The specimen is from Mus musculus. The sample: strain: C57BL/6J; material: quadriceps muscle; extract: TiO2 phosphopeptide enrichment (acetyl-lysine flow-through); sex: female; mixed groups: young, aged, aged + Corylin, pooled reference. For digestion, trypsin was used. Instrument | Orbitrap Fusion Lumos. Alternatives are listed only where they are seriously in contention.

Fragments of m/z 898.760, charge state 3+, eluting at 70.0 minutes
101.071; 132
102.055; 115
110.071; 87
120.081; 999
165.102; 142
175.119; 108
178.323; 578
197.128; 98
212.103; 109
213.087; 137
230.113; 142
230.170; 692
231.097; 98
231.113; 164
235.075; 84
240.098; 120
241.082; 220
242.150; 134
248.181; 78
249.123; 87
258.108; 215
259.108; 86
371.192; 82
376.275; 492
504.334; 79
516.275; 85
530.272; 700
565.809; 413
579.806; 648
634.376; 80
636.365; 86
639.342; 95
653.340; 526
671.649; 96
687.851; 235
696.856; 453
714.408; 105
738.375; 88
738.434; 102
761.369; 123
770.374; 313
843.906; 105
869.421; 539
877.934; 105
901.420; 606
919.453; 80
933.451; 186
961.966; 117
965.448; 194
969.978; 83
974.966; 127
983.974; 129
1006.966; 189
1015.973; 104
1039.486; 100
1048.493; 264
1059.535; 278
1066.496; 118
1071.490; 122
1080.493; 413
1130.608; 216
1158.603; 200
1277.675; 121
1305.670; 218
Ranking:
  [TMT6plex]-RAGAEGSSNVFSM[Oxidation]FDQTQIQEF: strong, 90%
Modified residues: a TMT 6/10/11-plex tag on the N-terminus and oxidation on M13
Formula: C113[13C]4H177N30[15N]O40S
Intensity explained: 59%
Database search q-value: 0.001
Organism: Mus musculus
Cleavage: one end was not made by the enzyme
Assignments:
ion	m/z
Q immonium	101.071
E immonium	102.055
F immonium	120.081
internal-QT-H2O	212.103
internal-QT	230.113
tag ion	230.170
internal-SM[Oxidation]	235.075
internal-QE-H2O	240.098
internal-QI	242.150
internal-QE	258.108
internal-IQE	371.192
b(9)^2	530.272
b(10)^2	579.806
b(11)^2	653.340
b(12)-H2O^2	687.851
b(12)^2	696.856
b(5)	714.408
b(13)-H2O^2	761.369
b(13)^2	770.374
b(14)^2	843.906
b(15)^2	901.420
b(16)^2	965.448
b(17)-H2O^2	1006.966
b(17)^2	1015.973
b(9)	1059.535
b(18)-NH3^2	1071.490
a(10)	1130.608
b(10)	1158.603
a(11)	1277.675
b(11)	1305.670